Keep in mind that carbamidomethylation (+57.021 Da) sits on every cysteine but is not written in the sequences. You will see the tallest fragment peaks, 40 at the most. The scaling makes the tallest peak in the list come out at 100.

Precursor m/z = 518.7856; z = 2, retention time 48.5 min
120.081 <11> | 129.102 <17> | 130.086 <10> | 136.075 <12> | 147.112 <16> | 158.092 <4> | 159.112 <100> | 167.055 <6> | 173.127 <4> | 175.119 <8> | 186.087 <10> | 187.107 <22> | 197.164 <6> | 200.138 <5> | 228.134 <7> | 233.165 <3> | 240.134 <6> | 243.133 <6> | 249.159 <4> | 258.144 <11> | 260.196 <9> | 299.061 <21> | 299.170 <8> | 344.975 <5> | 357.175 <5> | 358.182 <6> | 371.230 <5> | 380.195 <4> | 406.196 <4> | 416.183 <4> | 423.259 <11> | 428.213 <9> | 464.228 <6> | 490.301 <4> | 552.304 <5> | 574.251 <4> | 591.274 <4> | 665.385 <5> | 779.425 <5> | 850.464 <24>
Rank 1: SVANLEYLK - 0.99
Precursor mass error: -3.3 ppm
Matched intensity: 75%
Cleavages seen: 7 of 8
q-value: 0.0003
Source protein: GRIP and coiled-coil domain-containing protein 2 (Gcc2, Q8CHG3)
Position in protein: 1608-1616
Residues the ladder does not order: S1-V2
Assignments: a2 159.112 | y7 850.464 | b2 187.107 | y1-H2O 129.102 | y1 147.112 | imm. Y 136.075 | b3 258.144 | y3 423.259 | y1-NH3 130.086 | internal AN 186.087 | internal ANLE 428.213 | y2 260.196 | internal ANL 299.170 | internal NL 228.134 | internal LE 243.133 | b3-H2O 240.134 | y4 552.304 | y6 779.425 | internal NLE 357.175 | y5 665.385 | internal NL-CO 200.138 | internal LEY 406.196 | internal AN-CO 158.092

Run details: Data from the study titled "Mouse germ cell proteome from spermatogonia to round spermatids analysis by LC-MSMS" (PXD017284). The sample derives from Mus musculus. The sample: material: male germ cells; fraction: fraction 3. Proteins were cut into peptides with trypsin. MS2 spectra: HCD, acquired on Q Exactive HF.